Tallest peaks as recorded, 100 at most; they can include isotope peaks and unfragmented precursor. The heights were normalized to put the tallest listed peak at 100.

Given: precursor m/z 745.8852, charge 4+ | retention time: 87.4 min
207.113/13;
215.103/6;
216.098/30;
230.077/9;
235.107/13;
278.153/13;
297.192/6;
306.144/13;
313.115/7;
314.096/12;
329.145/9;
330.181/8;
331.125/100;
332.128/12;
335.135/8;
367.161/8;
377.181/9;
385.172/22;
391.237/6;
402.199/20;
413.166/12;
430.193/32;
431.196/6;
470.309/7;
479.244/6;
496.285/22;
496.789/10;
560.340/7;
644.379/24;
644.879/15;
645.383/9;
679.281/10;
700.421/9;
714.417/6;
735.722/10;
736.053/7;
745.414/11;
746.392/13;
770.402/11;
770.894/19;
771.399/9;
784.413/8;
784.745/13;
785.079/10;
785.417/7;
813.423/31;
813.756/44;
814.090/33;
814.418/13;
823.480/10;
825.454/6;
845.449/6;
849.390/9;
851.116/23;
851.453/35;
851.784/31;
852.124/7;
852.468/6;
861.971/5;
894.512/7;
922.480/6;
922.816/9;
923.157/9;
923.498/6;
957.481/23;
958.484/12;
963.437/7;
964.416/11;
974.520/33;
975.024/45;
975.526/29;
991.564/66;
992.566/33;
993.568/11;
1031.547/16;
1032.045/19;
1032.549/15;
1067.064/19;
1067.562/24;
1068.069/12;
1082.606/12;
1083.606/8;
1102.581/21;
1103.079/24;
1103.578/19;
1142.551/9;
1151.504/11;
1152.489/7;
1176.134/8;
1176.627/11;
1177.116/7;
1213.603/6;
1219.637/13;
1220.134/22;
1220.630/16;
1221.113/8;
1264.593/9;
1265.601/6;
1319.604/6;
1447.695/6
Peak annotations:
278.15 → y2
391.24 → y3
823.48 → y7
894.51 → y8
991.56 → y9
496.29 → y9(2+)
644.38 → y12(2+)
974.52 → y17(2+)
1031.55 → y18(2+)
1067.06 → y19(2+)
1102.58 → y20(2+)
784.41 → y21(3+)
1219.64 → y22(2+)
813.42 → y22(3+)
851.12 → y23(3+)
922.48 → y25(3+)
216.10 → b2
331.13 → b3
430.19 → b4
313.12 → b3-H2O
314.10 → b3-NH3
413.17 → b4-NH3
402.20 → a4
207.11 → int. SF-CO
215.10 → int. DV
230.08 → int. ND
235.11 → int. SF
297.19 → int. PAK
306.14 → int. SFA
329.15 → int. NDV
377.18 → int. SFAA
332.13 → b3 iso1
431.20 → b4 iso1
496.79 → y9(2+) iso1
644.88 → y12(2+) iso1
645.38 → y12(2+) iso2
784.75 → y21(3+) iso1
785.08 → y21(3+) iso2
785.42 → y21(3+) iso3
813.76 → y22(3+) iso1
814.09 → y22(3+) iso2
814.42 → y22(3+) iso3
851.45 → y23(3+) iso1
851.78 → y23(3+) iso2
852.12 → y23(3+) iso3
922.82 → y25(3+) iso1
923.16 → y25(3+) iso2
923.50 → y25(3+) iso3
975.02 → y17(2+) iso1
975.53 → y17(2+) iso2
992.57 → y9 iso1
993.57 → y9 iso2
1032.05 → y18(2+) iso1
1032.55 → y18(2+) iso2
1067.56 → y19(2+) iso1
1068.07 → y19(2+) iso2
1103.08 → y20(2+) iso1
1103.58 → y20(2+) iso2
1220.13 → y22(2+) iso1
1220.63 → y22(2+) iso2
Sequence: TNDVISFAANPEYRDPAKPAFATLLMK, near certain
Modifications: none; Mass error: -1.6 ppm; Intensity explained: 76%; Observed mass: 2979.512 Da; Residues whose order the peaks leave open: T1-N2, P11-D15, P16-K18, F21-L24, M26-K27

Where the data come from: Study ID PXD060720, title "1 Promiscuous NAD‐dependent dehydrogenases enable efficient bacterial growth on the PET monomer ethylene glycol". This one is from Paracoccus denitrificans SD1. Sample details: material: cells. The peptides result from digestion with trypsin. Precursors were fragmented using HCD; instrument: Orbitrap Exploris 480.